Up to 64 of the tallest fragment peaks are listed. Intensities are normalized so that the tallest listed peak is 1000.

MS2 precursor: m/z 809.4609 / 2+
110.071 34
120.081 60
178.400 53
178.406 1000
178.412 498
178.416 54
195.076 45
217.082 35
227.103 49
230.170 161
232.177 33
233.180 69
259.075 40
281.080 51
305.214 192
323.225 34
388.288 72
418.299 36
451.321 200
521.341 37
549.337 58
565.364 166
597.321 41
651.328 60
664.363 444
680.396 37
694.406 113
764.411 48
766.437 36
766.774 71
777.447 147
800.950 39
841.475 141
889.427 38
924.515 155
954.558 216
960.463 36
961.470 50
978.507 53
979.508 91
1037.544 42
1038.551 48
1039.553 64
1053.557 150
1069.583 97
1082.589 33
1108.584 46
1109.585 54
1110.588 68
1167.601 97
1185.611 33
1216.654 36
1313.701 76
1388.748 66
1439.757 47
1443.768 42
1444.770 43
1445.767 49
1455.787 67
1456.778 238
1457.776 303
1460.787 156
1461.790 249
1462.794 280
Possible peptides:
#1 [TMTpro]-PFDLFENK[TMTpro]: confident
Modified residues: a TMTpro tag on the N-terminus and a TMTpro tag on K8
Calculated mass: 1616.9059 Da
Share of listed intensity explained: 33%
Cleavages seen: 7 of 7
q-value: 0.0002
Termini: one end was not made by the enzyme
Stretches of unproven order: none
Marked peaks:
m/z 120.081: immonium F
m/z 305.214: whole tag
m/z 451.321: y1
m/z 521.341: a2
m/z 549.337: b2
m/z 565.364: y2
m/z 664.363: b3
m/z 694.406: y3
m/z 777.447: b4
m/z 800.950: precursor-NH3^2
m/z 841.475: y4
m/z 924.515: b5
m/z 954.558: y5
m/z 1053.557: b6
m/z 1069.583: y6
m/z 1167.601: b7
m/z 1216.654: y7

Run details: The specimen is from Homo sapiens. Recorded for this sample: strain: HCT116; material: cell lysate; extract: soluble fraction after 48-58 °C heat gradient; multiplexed treatments: water control, O-acetyl-ADP-ribose, ADP-ribose, nicotinamide, NAD, AMP (1 mM each). Cleavage enzyme: trypsin. Setup: Orbitrap Fusion Lumos, HCD.